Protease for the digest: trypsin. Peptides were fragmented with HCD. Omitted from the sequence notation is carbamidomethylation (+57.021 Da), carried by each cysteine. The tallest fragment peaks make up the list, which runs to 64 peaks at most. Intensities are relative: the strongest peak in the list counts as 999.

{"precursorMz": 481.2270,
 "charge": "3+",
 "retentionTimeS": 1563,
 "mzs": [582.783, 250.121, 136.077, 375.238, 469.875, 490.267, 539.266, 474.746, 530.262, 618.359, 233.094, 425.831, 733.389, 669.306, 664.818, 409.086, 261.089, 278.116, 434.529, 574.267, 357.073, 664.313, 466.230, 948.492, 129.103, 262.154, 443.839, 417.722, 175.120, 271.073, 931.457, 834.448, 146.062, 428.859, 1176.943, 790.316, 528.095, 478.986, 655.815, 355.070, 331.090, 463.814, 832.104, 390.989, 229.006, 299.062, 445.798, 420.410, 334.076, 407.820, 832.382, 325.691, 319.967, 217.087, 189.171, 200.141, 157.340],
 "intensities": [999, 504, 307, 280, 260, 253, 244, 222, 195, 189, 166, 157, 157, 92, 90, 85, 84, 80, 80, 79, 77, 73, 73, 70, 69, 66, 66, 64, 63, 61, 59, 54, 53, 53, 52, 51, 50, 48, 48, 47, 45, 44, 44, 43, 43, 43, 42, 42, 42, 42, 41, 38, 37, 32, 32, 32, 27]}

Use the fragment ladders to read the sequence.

The precursor, m/z 481.2270 with charge state 3+, has neutral mass 1440.659 Da.

Starting from water plus a proton (19.018), the y series reads from the C-terminus:
y1 175.120: +156.102 = R
y2 262.154: +87.034 = S
y3 375.238: +113.084 = L/I
y4 490.267: +115.029 = D
y5 618.359: +128.092 = K
y6 733.389: +115.030 = D
y7 834.448: +101.059 = T
y8 948.492: +114.044 = N
From the last y ion to the intact peptide (MH+): 493.17 = an open gap

Partial sequence: <493.17>NTDKDLSR. Each L may be isoleucine.

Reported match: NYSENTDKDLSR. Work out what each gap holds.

493.17: NYSE, 493.181 by calculation
The whole peptide comes to 1440.648 Da, against 1440.659 measured.

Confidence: very high, 99%
Marked peaks:
y1	175.120
y2	262.154
y3	375.238
y4	490.267
y5	618.359
y6	733.389
y7	834.448
y7^2+	417.722
y8	948.492
y8^2+	474.746
y9^2+	539.266
y10^2+	582.783
y11^2+	664.313
b2	278.116
y8-NH3	931.457
y8-NH3^2+	466.230
y9-H2O^2+	530.262
y10-NH3^2+	574.267
b2-NH3	261.089
a2	250.121
imm Y	136.077
y11^2+ isotope	664.818